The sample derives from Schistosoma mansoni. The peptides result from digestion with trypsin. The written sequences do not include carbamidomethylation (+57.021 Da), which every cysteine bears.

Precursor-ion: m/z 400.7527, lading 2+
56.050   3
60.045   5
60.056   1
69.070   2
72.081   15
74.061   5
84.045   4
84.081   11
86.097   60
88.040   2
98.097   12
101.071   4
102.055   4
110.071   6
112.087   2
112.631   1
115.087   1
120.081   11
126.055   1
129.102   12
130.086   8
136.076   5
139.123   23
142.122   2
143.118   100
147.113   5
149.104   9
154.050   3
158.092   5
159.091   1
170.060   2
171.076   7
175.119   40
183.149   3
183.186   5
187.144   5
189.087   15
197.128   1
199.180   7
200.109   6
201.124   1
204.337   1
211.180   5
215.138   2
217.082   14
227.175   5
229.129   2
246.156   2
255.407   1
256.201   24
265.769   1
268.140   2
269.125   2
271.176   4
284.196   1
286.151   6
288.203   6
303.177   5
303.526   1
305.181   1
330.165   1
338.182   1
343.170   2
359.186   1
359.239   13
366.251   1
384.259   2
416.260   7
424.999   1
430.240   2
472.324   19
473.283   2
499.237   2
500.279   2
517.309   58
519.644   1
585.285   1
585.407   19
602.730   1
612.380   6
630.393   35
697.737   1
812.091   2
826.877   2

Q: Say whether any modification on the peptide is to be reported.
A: None.

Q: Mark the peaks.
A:
74.061 immonium T
84.045 immonium Q-17
86.097 immonium L/I
101.071 immonium Q
112.087 immonium R-17
143.118 a2
158.092 y1-17
175.119 y1
187.144 internal LT-28
197.128 internal LT-18
215.138 internal LT
256.201 a3
271.176 y2-17
284.196 b3
288.203 y2
416.260 y3
500.279 y4-17
517.309 y4
612.380 y5-18
630.393 y5

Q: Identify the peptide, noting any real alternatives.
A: LGLTQLR (confidence 95%)

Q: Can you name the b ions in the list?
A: b3.

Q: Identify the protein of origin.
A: phenylalanine--tRNA ligase (A0A5K4F604), residues 397 to 403; it is shared, with other genes numbering 2.

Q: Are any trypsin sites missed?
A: None.